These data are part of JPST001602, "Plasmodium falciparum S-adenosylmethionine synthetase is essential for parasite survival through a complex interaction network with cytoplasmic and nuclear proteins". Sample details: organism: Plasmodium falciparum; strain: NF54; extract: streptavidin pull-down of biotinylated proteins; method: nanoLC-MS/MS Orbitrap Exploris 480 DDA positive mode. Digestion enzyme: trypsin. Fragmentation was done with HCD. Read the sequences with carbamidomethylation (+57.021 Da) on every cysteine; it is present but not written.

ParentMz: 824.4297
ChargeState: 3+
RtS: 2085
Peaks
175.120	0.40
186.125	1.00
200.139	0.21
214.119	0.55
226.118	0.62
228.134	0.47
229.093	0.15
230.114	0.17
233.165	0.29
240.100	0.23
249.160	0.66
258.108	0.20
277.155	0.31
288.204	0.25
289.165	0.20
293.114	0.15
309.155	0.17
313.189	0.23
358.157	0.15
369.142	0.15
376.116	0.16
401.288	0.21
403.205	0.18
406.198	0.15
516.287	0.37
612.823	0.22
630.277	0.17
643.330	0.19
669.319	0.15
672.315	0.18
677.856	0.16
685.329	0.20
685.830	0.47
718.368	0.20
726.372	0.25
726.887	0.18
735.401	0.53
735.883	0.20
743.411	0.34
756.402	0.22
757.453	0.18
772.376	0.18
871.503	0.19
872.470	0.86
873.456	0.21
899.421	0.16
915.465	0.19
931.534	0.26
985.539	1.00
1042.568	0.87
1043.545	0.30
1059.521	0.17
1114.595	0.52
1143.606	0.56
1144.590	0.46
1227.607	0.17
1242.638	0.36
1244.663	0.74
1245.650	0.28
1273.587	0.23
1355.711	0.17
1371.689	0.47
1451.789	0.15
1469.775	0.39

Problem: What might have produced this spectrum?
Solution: NVVNNFNLSPQTTGNNENLLLR - 99%

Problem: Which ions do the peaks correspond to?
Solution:
ion	m/z
y1	175.120
a2	186.125
internal NL-CO	200.139
b2	214.119
internal PQ	226.118
internal NL	228.134
internal NN	229.093
internal QT	230.114
y2	288.204
b3	313.189
y3	401.288
y12-H2O^2+	677.856
y6	757.453
y7	871.503
b8	915.465
y8	985.539
y9	1042.568
y10	1143.606
b11	1227.607
y11	1244.663
y13	1469.775

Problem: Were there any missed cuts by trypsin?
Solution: No site was missed.